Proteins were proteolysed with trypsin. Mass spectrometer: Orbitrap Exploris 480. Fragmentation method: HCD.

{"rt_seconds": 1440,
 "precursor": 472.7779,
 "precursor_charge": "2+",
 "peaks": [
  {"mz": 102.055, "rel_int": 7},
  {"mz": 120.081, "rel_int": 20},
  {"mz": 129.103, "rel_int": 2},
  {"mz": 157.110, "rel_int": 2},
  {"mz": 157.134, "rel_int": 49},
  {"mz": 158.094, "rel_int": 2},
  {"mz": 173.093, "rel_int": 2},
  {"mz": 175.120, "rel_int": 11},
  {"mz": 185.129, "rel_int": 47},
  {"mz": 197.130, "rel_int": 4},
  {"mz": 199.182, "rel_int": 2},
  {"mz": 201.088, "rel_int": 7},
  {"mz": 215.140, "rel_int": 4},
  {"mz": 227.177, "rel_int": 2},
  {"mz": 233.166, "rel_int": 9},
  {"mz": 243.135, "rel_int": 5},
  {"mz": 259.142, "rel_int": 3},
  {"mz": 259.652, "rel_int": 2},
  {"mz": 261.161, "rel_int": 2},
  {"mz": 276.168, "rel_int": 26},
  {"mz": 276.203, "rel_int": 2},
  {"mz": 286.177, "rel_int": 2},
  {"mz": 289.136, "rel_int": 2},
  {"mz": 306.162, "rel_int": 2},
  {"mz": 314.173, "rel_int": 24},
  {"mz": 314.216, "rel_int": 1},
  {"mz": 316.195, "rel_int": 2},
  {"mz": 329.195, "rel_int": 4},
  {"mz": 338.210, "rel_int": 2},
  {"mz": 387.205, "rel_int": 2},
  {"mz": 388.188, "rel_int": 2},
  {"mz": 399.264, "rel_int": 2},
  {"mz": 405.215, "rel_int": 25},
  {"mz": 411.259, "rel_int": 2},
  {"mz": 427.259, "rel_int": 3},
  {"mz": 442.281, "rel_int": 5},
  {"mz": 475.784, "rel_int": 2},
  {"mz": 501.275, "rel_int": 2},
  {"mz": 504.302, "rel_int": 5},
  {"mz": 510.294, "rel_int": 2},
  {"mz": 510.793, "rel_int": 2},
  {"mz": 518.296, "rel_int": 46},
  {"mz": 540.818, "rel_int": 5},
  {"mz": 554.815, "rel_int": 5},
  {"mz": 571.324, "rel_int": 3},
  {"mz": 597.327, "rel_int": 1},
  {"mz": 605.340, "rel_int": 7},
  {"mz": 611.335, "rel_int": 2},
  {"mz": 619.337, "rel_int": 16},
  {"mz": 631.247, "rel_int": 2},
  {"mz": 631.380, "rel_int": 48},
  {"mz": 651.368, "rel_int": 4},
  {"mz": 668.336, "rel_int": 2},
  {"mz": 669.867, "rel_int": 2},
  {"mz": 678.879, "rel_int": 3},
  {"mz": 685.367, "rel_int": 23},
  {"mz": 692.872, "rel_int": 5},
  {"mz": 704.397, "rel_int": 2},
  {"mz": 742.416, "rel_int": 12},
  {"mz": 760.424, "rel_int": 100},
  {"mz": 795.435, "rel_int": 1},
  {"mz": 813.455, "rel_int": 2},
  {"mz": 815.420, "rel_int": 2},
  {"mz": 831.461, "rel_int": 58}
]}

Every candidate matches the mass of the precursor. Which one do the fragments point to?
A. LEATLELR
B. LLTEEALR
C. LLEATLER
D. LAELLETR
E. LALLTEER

D = LAELLETR. Matched b and y ion counts: 6 for A, 3 for B, 6 for C, 12 for D and 4 for E.

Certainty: almost certain
Peaks accounted for:
102.055	imm. E
157.110	y1-H2O
157.134	a2
158.094	y1-NH3
173.093	AE-CO internal
175.120	y1
185.129	b2
199.182	LL-CO internal
201.088	AE internal
215.140	EL-CO internal
227.177	LL internal
243.135	EL internal
259.142	y2-NH3
259.652	y4²⁺
276.168	y2
286.177	a3
314.173	b3
316.195	y5²⁺
387.205	y3-H2O
388.188	y3-NH3
399.264	a4
405.215	y3
427.259	b4
501.275	y4-NH3
518.296	y4
631.380	y5
651.368	b6-H2O
742.416	y6-H2O
760.424	y6
813.455	y7-H2O
831.461	y7
Probably co-isolated: LFNEIGPR [z=2] - b2 261.161, y3 329.195, y4 442.281, y5 571.324, y6 685.367